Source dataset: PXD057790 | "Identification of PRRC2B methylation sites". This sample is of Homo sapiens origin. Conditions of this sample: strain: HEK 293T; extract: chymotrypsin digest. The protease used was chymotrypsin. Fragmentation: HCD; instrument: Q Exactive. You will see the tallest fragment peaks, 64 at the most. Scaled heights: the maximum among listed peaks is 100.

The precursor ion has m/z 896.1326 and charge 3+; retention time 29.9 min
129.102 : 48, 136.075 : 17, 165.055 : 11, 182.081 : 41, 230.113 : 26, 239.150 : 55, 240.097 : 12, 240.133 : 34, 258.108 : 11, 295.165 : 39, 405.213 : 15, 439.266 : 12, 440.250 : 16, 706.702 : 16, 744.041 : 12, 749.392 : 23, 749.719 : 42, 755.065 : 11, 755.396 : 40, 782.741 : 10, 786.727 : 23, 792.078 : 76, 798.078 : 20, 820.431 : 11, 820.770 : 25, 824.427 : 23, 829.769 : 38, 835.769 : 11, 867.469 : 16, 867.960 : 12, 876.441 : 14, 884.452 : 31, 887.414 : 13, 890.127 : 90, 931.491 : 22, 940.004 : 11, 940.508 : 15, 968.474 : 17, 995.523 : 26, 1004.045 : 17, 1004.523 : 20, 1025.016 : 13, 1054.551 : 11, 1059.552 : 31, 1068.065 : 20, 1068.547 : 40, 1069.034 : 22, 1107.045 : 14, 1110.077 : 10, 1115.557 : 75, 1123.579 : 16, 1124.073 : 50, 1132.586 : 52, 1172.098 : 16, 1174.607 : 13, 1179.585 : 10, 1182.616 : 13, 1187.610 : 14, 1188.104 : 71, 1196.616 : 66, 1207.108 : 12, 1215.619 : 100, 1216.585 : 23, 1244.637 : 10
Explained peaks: 182.081 y1 | 295.165 y2 | 1115.557 y17(2+) | 1172.098 y18(2+) | 1215.619 y19(2+) | 940.004 b15(2+) | 1004.045 b16(2+) | 1068.065 b17(2+) | 1132.586 b18(2+) | 1196.616 b19(2+) | 405.213 y3-H2O | 1107.045 y17-NH3(2+) | 1207.108 y19-NH3(2+) | 239.150 b2-H2O | 240.133 b2-NH3 | 439.266 b4-H2O | 440.250 b4-NH3 | 867.469 b14-NH3(2+) | 931.491 b15-NH3(2+) | 995.523 b16-NH3(2+) | 1059.552 b17-NH3(2+) | 1123.579 b18-H2O(2+) | 1124.073 b18-NH3(2+) | 1187.610 b19-H2O(2+) | 1188.104 b19-NH3(2+) | 1244.637 b20-NH3(2+) | 890.127 parent-H2O(3+) | 230.113 int. QE-CO | 240.097 int. QE-H2O | 258.108 int. QE | 136.075 Y immonium | 940.508 b15(2+) iso1
Candidate: QKSLPPRFQRQQQQQQQEQLY (confidence 90%)
Formula: C116H184N38O36
Calculated mass: 2685.3735 Da
Explained intensity: 59%
Backbone bonds with an ion: 9 of 20
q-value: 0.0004
Order not fixed by the main ion series: Q1-K2, P5-Q15